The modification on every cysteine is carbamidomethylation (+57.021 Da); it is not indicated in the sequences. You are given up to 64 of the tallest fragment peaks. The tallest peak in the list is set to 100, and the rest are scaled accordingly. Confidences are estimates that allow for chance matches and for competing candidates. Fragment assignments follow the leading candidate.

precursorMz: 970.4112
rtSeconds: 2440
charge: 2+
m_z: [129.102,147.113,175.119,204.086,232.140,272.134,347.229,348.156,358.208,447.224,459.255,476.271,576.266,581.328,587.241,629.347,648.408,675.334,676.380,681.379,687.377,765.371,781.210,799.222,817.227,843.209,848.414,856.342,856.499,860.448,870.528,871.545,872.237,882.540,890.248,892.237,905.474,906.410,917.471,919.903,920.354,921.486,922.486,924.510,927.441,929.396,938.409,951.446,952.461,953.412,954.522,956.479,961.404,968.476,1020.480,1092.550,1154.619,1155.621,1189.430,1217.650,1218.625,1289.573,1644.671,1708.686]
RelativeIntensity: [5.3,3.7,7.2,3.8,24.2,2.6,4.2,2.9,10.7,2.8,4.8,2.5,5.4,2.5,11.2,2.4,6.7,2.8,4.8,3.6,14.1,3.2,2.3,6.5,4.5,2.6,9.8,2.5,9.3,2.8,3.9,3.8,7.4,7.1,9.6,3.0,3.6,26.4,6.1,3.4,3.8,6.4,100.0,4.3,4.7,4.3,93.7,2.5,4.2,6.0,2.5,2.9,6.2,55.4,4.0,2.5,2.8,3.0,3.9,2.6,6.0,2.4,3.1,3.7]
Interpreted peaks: y1 (175.119), y2 (232.140), y7 (687.377), y10 (1020.480), b2 (272.134), b5 (587.241), b16 (1708.686), y10-64 (956.479), y13-64 (1289.573), b8-64 (856.342), b16-64 (1644.671), parent-64(2+) (938.409), parent-18(2+) (961.404)
Peptide candidates:
* RDAEDAM[Oxidation]DAM[Oxidation]DGAVLDGR (90%)
Mass error: +1.6 ppm | Bonds covered: 6 of 17 | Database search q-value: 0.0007 | Protein match: Serine/arginine-rich splicing factor 2 (SRSF2, Q01130) | Protein positions: 66-83 | Observed mass: 1938.808 Da

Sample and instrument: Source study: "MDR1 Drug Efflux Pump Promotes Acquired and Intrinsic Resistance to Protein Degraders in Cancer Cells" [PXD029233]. Taxonomy: Homo sapiens. Sample details: strain: SUM159; material: cancer cells; resistance: MZ1-resistant; extract: total proteome. Proteins were subjected to digestion with trypsin. Precursor fragmentation: HCD.